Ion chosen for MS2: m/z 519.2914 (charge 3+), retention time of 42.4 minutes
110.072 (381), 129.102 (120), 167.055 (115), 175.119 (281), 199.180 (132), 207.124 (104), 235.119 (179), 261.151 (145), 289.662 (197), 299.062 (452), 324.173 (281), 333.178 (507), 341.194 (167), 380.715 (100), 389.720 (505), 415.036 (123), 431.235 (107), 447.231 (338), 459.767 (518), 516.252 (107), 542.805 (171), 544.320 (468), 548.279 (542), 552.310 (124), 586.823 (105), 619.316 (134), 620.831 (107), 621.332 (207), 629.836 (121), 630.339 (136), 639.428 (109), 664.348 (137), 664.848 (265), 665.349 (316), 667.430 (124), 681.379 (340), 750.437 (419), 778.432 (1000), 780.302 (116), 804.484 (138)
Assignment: RINHGSLPHLQQR (prob. 0.99)
Modifications: none
Molecular formula: C66H110N26O18
Calculated mass: 1554.8491 Da
Matched intensity: 58%
From protein: V-set and immunoglobulin domain-containing protein 8 (VSIG8, P0DPA2)
Fragment ions:
ion	m/z
y1	175.12
y3	431.24
y4	544.32
y5	681.38
y5++	341.19
y10++	586.82
b4++	261.15
b5++	289.66
b6	665.35
b6++	333.18
b7	778.43
b7++	389.72
y5-NH3	664.35
b6-H2O++	324.17
b7-H2O++	380.72
a7	750.44
int PH-CO	207.12
int PH	235.12
H immonium	110.07

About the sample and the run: The sample was prepared from Homo sapiens. Recorded for this sample: material: stimulated saliva; extract: LysC and trypsin digest; method: nano-LC C18 reversed phase, Q Exactive HF, top12 DDA HCD. Digestion: trypsin. Note that fragmentation was by HCD.